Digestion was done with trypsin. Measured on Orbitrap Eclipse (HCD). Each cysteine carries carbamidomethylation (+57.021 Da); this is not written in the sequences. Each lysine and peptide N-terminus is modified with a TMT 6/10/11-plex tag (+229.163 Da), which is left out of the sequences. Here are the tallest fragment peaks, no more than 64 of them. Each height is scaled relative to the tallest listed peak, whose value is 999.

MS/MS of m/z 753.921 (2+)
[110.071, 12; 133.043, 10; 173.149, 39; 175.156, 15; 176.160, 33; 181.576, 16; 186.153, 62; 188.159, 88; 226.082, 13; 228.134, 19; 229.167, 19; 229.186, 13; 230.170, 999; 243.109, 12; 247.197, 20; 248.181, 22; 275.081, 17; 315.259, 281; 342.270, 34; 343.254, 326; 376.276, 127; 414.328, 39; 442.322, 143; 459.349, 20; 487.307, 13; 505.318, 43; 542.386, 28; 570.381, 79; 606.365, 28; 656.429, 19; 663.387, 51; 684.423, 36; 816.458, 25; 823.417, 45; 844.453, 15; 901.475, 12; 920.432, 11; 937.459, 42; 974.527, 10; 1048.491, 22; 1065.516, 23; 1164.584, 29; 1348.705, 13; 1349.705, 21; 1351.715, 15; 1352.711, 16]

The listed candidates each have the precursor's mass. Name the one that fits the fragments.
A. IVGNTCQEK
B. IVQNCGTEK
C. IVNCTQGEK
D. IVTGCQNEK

(B)

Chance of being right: 0.99
Marked peaks: 376.28 (y1); 505.32 (y2); 606.37 (y3); 663.39 (y4); 823.42 (y5); 937.46 (y6); 1065.52 (y7); 1164.58 (y8); 343.25 (b1); 442.32 (b2); 570.38 (b3); 684.42 (b4); 844.45 (b5); 901.48 (b6); 487.31 (y2-H2O); 920.43 (y6-NH3); 1048.49 (y7-NH3); 315.26 (a1); 414.33 (a2); 542.39 (a3); 656.43 (a4); 816.46 (a5); 228.13 (internal VQ); 243.11 (internal QN); 275.08 (internal NC); 133.04 (immonium C(cam)); 230.17 (tag ion)